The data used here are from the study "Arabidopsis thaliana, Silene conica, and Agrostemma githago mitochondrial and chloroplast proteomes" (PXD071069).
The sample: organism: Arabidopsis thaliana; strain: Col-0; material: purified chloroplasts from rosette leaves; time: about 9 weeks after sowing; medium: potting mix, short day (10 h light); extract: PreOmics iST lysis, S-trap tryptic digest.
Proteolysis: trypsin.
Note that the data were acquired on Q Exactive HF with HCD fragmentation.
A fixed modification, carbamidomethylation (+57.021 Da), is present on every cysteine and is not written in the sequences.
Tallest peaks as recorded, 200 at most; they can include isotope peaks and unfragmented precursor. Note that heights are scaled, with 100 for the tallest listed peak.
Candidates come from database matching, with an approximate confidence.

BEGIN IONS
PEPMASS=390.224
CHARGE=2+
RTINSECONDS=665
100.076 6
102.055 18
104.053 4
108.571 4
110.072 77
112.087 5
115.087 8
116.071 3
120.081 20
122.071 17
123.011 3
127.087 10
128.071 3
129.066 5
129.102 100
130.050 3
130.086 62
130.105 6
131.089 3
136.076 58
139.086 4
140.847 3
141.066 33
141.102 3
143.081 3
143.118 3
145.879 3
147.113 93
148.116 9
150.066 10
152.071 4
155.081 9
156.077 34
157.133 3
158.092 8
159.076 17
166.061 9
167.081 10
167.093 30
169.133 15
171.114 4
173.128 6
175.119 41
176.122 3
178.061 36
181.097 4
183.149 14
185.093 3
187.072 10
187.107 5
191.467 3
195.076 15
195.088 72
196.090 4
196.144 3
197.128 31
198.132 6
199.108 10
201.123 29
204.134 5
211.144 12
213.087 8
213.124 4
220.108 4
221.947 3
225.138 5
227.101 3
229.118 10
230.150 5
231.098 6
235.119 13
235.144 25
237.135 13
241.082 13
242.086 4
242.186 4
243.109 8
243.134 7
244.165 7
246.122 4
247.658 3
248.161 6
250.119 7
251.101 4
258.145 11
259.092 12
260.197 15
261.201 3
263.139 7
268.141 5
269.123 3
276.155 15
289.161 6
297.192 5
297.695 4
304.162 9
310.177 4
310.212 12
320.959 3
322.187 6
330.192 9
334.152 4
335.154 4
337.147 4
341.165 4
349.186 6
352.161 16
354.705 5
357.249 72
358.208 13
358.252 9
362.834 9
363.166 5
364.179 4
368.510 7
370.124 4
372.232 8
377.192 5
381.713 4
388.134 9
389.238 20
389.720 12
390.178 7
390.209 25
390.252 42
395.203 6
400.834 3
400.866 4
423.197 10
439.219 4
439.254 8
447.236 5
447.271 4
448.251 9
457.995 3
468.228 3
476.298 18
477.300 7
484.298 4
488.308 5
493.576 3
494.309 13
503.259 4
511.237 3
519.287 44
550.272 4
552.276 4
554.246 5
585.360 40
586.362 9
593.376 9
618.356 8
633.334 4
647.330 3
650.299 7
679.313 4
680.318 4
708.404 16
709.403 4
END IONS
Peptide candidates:
1. ADVHPLK (very high)
Mods: none
Calculated monoisotopic mass: 778.4337 Da
Intensity explained: 33%
Cleavages seen: 6 of 6
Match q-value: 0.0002
Observed mass: 778.433 Da
Matched peaks: H immonium 110.072; y1-H2O 129.102; y1-NH3 130.086; y1-H2O iso1 130.105; y1-NH3 iso1 131.089; y1 147.113; y1 iso1 148.116; a2 159.076; b2 187.072; y2-H2O 242.186; y4++ 247.658; a3 258.145; y2 260.197; y2 iso1 261.201; y5++ 297.192; y5++ iso1 297.695; internal-DVH 352.161; y6++ 354.705; y3 357.249; y3 iso1 358.252; precursor-NH3++ 381.713; a4 395.203; b4 423.197; internal-VHPL 447.271; y4-H2O 476.298; y4-H2O iso1 477.300; y4 494.309; y5 593.376; b6 633.334; y6 708.404; y6 iso1 709.403